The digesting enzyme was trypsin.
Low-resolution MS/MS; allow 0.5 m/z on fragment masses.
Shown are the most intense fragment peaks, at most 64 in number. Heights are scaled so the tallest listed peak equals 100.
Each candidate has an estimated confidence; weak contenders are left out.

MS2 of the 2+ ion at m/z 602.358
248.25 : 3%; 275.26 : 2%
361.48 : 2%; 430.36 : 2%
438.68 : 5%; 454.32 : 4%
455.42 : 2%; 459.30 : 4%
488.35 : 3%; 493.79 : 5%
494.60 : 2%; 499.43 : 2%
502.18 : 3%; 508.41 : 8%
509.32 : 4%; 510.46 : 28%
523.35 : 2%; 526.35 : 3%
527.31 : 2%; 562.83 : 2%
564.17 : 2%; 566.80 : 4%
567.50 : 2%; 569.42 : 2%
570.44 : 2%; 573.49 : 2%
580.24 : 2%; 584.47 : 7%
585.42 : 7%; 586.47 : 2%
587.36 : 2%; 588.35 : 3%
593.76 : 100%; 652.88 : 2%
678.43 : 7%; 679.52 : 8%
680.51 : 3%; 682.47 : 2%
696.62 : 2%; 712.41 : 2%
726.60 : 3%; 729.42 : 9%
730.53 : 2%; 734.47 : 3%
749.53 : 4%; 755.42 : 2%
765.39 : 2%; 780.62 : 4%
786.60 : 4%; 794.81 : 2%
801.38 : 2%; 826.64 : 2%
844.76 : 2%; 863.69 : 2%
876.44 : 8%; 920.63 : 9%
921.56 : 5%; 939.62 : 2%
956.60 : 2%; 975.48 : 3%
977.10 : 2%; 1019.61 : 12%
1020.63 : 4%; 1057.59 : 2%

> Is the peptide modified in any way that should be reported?
No modifications to list.

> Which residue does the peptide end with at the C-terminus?
Lysine, written K.

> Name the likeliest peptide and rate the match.
AIVGNAGIFITK
Match confidence: firm

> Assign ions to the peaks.
593.76 precursor-H2O 2+, 510.46 y10 2+, 1019.61 y10, 920.63 y9, 679.52 b8-NH3, 921.56 y9 isotope, 1020.63 y10 isotope, 749.53 y7, 526.35 b6, 248.25 y2, 680.51 b8-NH3 isotope

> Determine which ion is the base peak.
The peak at m/z 593.76 belongs to precursor-H2O 2+, i.e. the whole peptide after loss of water.

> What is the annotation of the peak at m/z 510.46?
The signal at m/z 510.46 corresponds to y10 2+, namely the last 10 residues (VGNAGIFITK), charge 2+.

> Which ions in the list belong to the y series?
y2, y7, y9 and y10.